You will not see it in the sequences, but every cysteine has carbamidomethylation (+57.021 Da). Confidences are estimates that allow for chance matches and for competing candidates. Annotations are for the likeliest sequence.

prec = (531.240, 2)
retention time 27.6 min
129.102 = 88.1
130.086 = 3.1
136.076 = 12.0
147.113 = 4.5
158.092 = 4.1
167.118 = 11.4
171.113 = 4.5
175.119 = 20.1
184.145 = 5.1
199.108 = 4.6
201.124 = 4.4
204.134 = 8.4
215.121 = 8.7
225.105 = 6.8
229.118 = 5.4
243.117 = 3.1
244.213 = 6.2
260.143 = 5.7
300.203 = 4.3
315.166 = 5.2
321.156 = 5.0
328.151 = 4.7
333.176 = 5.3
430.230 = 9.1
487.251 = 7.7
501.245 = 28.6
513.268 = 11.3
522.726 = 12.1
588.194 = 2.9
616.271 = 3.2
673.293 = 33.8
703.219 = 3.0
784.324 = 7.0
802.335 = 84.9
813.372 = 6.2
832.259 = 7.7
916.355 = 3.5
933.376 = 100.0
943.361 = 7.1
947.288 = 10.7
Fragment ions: imm Y 136.076 | y1-NH3+ 158.092 | y1+ 175.119 | b2-NH3+ 243.117 | b2+ 260.143 | y2-NH3+ 321.156 | y3+ 501.245 | precursor-NH3++ 522.726 | y4+ 616.271 | y5+ 673.293 | y6-H2O+ 784.324 | y6+ 802.335 | y7-NH3+ 916.355 | y7+ 933.376
Interpretation: KMEGDYYR
Confidence: very strong
Chemical formula: C46H68N12O15S
Theoretical neutral mass: 1060.4648 Da
Observed mass: 1060.465 Da
Residues whose order the peaks leave open: none

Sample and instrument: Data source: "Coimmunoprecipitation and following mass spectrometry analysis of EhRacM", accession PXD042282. The sample under study is from Entamoeba histolytica HM-1:IMSS. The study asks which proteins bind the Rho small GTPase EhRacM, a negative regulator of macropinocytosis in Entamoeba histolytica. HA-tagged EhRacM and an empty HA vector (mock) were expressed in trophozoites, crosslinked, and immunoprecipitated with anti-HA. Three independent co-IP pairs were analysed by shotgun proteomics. The sample: strain: HM-1:IMSS; material: trophozoites; genotype: empty vector (pEhEx-HA mock); treatment: DSP crosslinking; medium: BIS medium; extract: anti-HA co-immunoprecipitation eluate. The protease used was trypsin. Source instrument: Orbitrap Fusion Lumos.